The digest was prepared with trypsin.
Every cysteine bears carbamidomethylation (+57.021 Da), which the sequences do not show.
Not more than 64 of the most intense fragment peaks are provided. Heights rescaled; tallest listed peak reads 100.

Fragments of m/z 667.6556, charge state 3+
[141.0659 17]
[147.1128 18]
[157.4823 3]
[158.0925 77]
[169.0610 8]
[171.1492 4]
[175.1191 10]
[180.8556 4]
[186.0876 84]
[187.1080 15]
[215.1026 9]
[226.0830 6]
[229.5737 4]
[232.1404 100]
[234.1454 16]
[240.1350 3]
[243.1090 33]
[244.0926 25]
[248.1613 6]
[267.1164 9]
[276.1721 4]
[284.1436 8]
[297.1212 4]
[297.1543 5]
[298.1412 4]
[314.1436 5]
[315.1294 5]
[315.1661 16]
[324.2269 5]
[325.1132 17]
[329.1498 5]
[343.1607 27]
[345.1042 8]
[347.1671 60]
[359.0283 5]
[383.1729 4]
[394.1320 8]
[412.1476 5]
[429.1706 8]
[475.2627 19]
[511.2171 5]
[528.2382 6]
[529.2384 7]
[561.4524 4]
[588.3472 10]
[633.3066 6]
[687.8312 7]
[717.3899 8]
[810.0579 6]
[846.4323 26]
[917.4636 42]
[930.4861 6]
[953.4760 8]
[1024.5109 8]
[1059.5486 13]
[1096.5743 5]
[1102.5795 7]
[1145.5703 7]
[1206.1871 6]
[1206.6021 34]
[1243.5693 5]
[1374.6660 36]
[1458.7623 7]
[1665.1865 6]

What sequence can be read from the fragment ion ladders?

For precursor m/z 667.6556 and charge 3+: neutral mass 1999.945 Da.

In the y series, reading runs from the C-terminus and begins at water plus a proton (19.018):
y1 175.1191: +156.1013 = R
y2 232.1404: +57.0213 = G
y3 347.1671: +115.0267 = possibly D
y4 475.2627: +128.0956 = K
y5 588.3472: +113.0845 = L/I
y6 717.3899: +129.0427 = E
y7 846.4323: +129.0424 = E
y8 917.4636: +71.0313 = A
y10 1145.5703: +228.1067 = possibly D + L/I, or E + V, or M + P
Gap from the last y ion to MH+: 855.38 = a gap, not read here

With a proton (1.007) as the starting point, the b ladder from the N-terminus reads:
b2 186.0876: +185.0803 = possibly A + N, or G + Q
b3 243.1090: +57.0214 = G
b4 314.1436: +71.0346 = A
b5 429.1706: +115.0270 = D
b6 528.2382: +99.0676 = V

b 528.2382 plus y 1145.5703 differs from the neutral mass plus two protons by 328.15 = a gap, not read here

What the steps support is <gap 185.0803>GADV<gap 328.15><gap 228.1067>AEELK<gap 115.0267>GR; they leave the rest open. Leu and Ile weigh the same, so both are written L.

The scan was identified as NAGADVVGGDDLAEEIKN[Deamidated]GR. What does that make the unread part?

185.0803: NA, 185.080 by calculation
328.15: VGGD, 328.138 by calculation
228.1067: DL, 228.111 by calculation
115.0267: N[Deamidated], 115.027 by calculation
Total: 1999.945 Da calculated, 1999.945 Da from the precursor.

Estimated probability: 0.99
Assigned peaks:
175.12	y(1) +R
232.14	y(2) +G
347.17	y(3) +N[Deamidated]
475.26	y(4) +K
588.35	y(5) +I
717.39	y(6) +E
846.43	y(7) +E
917.46	y(8) +A
1145.57	y(10) +DL
687.83	y(13)^2 +GGD
186.09	b(2) +NA
243.11	b(3) +G
314.14	b(4) +A
429.17	b(5) +D
528.24	b(6) +V
169.06	b(2)-NH3
226.08	b(3)-NH3
297.12	b(4)-NH3
412.15	b(5)-NH3
511.22	b(6)-NH3
158.09	a(2)
187.11	internal-DV-CO
215.10	internal-DV
244.09	internal-GAD
315.13	internal-AGAD
343.16	internal-GADV
345.10	internal-GGDD